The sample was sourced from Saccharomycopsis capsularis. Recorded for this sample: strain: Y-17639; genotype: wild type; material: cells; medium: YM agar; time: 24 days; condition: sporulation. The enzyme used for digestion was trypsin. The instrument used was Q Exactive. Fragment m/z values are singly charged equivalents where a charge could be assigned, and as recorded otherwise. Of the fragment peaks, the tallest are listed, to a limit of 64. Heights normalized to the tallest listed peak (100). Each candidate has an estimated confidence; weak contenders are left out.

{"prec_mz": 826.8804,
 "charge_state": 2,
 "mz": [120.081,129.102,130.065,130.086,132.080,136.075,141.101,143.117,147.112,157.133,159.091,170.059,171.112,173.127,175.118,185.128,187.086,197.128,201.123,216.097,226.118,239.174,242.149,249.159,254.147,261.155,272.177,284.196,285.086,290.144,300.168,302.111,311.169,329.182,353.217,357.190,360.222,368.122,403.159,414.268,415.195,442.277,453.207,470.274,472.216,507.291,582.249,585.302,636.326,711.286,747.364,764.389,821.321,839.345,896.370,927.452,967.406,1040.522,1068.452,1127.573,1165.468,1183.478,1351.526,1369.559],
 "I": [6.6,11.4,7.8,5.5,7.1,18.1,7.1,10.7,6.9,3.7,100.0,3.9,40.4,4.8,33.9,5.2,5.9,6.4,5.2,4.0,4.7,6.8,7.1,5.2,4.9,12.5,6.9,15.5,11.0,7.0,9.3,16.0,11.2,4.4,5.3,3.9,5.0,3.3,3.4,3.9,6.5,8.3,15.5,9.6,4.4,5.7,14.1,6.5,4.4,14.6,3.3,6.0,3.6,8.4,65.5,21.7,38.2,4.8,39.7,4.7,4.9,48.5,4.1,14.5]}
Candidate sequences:
* LGLWDTAGQEEYDR - 99%
Mods: none
Theoretical neutral mass: 1651.7478 Da
Matched intensity: 70%
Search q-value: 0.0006
Residues whose order the peaks leave open: L1-G2
Explained peaks: 159.091 W immonium, 896.370 y7, 1183.478 y10, 171.112 b2, 1068.452 y9, 967.406 y8, 175.118 y1, 136.075 Y immonium, 302.111 int WD, 284.196 b3, 453.207 y3, 711.286 y5, 1369.559 y11, 582.249 y4, 143.117 a2, 470.274 b4, 300.168 int LW, 839.345 y6, 442.277 a4, 290.144 y2, 415.195 int LWD, 585.302 b5, 1165.468 y10-18, 472.216 int GLWD, 357.190 int GLW, 403.159 int WDT